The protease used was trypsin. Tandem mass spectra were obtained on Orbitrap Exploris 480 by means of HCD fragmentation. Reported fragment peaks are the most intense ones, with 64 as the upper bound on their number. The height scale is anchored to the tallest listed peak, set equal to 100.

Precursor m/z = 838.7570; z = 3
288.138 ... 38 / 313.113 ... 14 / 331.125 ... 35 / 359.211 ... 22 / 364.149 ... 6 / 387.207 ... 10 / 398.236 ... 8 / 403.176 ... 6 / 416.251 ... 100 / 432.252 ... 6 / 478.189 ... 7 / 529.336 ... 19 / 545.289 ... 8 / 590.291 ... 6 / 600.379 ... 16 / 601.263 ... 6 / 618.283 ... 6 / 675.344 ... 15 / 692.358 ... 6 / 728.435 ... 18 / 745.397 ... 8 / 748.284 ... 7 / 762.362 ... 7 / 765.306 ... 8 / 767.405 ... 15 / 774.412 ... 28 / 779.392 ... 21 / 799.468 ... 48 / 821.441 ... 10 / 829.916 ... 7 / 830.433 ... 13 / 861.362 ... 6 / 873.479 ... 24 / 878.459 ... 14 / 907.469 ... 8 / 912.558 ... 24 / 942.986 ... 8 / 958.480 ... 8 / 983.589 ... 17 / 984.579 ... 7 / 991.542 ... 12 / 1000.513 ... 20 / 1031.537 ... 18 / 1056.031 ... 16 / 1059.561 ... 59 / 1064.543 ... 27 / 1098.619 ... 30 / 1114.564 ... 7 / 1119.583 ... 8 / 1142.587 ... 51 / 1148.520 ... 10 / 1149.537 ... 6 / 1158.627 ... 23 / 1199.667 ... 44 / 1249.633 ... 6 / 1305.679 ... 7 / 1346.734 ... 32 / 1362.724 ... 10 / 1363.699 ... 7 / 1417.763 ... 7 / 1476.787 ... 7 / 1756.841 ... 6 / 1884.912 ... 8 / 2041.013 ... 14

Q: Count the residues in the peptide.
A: Its length is 25 residues.

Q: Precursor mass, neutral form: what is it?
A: First m/z − 1.00728, then × 3: 2513.249 Da.

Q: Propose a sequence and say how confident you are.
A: MVGVQDATASHGAGLQLVSFSVDPK
Confidence: 98%

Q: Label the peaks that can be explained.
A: 545.289 y5 | 692.358 y6 | 779.392 y7 | 878.459 y8 | 991.542 y9 | 1119.583 y10 | 1417.763 y14 | 821.441 y16²⁺ | 907.469 y18²⁺ | 942.986 y19²⁺ | 1000.513 y20²⁺ | 1064.543 y21²⁺ | 1142.587 y23²⁺ | 288.138 b3 | 387.207 b4 | 762.362 b16²⁺ | 675.344 y6-NH3 | 1056.031 y21-NH3²⁺ | 359.211 a4
Further peaks fit a co-eluting peptide: NSEFTDALAQALPTAK [z=2] - 331.125 b3 | 416.251 y4 | 478.189 b4 | 529.336 y5 | 765.306 b7 | 799.468 y8 | 983.589 y10 | 1098.619 y11 | 1148.520 b11 | 1199.667 y12 | 1346.734 y13